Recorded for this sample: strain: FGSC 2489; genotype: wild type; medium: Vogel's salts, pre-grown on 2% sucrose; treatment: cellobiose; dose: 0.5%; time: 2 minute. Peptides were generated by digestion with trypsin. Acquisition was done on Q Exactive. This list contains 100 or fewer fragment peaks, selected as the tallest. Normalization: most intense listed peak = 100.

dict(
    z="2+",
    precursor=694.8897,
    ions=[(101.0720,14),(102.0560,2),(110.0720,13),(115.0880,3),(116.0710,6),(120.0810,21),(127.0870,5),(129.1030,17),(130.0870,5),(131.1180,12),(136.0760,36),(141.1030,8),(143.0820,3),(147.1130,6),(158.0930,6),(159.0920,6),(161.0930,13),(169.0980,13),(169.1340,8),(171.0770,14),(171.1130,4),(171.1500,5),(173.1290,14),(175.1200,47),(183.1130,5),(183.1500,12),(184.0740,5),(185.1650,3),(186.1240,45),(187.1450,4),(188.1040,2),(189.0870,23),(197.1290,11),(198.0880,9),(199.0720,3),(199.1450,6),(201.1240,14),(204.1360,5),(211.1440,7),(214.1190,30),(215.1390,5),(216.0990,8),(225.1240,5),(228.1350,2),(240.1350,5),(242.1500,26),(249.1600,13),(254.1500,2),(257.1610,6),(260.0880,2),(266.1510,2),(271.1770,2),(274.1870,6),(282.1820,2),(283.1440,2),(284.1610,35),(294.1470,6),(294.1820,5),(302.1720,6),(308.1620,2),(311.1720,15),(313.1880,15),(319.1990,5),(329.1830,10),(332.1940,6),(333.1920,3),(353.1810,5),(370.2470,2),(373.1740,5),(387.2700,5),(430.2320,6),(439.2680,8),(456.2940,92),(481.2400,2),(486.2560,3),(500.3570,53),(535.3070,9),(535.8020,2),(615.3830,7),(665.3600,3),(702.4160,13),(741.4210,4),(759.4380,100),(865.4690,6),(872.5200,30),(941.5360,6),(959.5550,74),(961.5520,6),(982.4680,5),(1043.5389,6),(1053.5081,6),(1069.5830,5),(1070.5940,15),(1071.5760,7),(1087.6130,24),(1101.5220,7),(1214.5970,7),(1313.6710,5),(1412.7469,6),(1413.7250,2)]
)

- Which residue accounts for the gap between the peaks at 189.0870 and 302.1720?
  The gap is 113.0850, which matches leucine or isoleucine (L/I), residue mass 113.0841.

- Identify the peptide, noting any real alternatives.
  TSLQSIGSDLLVR (confidence 0.99)

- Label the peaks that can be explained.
  101.0720 imm(Q); 158.0930 y1-NH3; 161.0930 a2; 171.0770 b2-H2O; 171.1130 int(IG); 173.1290 int(SL-CO); 175.1200 y1; 183.1130 int(SL-H2O); 188.1040 int(QS-CO); 189.0870 b2; 198.0880 int(QS-H2O); 201.1240 int(SL); 216.0990 int(QS); 242.1500 int(LQ); 257.1610 y2-NH3; 260.0880 int(GSD); 274.1870 y2; 284.1610 b3-H2O; 302.1720 b3; 311.1720 int(SLQ-H2O); 329.1830 int(SLQ); 370.2470 y3-NH3; 373.1740 int(IGSD); 387.2700 y3; 430.2320 b4; 500.3570 y4; 535.3070 y10-H2O 2+; 535.8020 y10-NH3 2+; 615.3830 y5; 702.4160 y6; 741.4210 y7-H2O; 759.4380 y7; 872.5200 y8; 941.5360 y9-H2O; 959.5550 y9; 1070.5940 y10-NH3; 1087.6130 y10

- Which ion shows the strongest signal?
  m/z: 759.4380 | Ion: y7 | Description: the last 7 residues (GSDLLVR), charge 1+

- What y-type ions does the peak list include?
  y1, y2, y3, y4, y5, y6, y7, y8, y9 and y10.

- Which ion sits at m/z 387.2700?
  The ion y3 gives the peak at m/z 387.2700; it corresponds to the last 3 residues (LVR), charge 1+.